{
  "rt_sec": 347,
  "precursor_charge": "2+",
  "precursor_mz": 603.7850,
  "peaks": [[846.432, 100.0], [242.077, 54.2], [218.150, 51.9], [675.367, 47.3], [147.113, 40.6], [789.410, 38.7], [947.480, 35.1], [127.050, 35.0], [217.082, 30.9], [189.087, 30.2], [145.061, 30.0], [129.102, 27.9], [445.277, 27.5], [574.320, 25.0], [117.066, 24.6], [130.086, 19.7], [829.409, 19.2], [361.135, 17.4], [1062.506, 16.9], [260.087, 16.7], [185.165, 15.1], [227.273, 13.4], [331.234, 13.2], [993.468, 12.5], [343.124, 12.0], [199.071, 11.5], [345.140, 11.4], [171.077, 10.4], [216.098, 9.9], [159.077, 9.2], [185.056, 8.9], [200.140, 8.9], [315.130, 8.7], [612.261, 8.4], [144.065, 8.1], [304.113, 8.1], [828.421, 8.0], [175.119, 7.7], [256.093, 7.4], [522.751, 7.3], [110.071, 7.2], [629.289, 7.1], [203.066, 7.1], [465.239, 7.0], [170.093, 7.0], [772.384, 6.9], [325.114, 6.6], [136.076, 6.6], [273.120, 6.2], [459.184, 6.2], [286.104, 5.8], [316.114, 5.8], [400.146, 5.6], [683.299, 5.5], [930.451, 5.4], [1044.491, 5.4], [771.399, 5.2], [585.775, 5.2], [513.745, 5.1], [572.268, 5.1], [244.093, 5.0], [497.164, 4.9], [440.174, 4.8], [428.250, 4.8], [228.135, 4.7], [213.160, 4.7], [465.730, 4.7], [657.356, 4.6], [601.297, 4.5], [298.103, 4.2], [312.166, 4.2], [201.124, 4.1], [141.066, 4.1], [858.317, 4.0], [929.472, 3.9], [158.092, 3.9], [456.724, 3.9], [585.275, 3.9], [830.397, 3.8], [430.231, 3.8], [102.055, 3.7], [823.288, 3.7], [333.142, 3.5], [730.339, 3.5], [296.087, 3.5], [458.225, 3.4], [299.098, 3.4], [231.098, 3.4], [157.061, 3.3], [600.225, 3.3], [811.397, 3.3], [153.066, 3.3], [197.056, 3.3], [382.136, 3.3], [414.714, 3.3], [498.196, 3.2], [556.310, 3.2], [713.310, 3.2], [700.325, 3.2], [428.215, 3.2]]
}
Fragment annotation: imm. E 102.06, a2 117.07, b2-H2O 127.05, y1-H2O 129.10, y1-NH3 130.09, TG-H2O internal 141.07, b2 145.06, y1 147.11, TG internal 159.08, SD-H2O internal 185.06, DT-CO internal 189.09, DT-H2O internal 199.07, y2-H2O 200.14, y2-NH3 201.12, SD internal 203.07, NT internal 216.10, DT internal 217.08, y2 218.15, NI internal 228.14, TE internal 231.10, b3-H2O 242.08, EN internal 244.09, b3 260.09, TGN internal 273.12, SDT-H2O internal 286.10, SDT internal 304.11, y3 331.23, a4 333.14, b4-H2O 343.12, NTE internal 345.14, b4 361.14, b5-H2O 400.15, y8-H2O^2 414.71, ENIA internal 428.22, y4-NH3 428.25, y4 445.28, TENI internal 458.23, NTEN internal 459.18, y9-H2O^2 465.24, y9-NH3^2 465.73, y10-H2O^2 522.75, y5-H2O 556.31, y5 574.32, y6-H2O 657.36, y6 675.37, y7-H2O 771.40, y7-NH3 772.38, y7 789.41, y8-H2O 828.42, y8-NH3 829.41, y8 846.43, b9-H2O 858.32, y9-H2O 929.47, y9-NH3 930.45, y9 947.48, y10-H2O 1044.49, y10 1062.51
Proposed peptide: GSDTGNTENIAK
ID confidence: confident
Lower-ranked matches: n/a
Mods: none | Molecular formula: C47H79N15O22 | Monoisotopic mass: 1205.5524 Da | Matched intensity: 79% | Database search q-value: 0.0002 | Observed mass: 1205.555 Da

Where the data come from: Digestion enzyme: trypsin. Fragmentation type: HCD.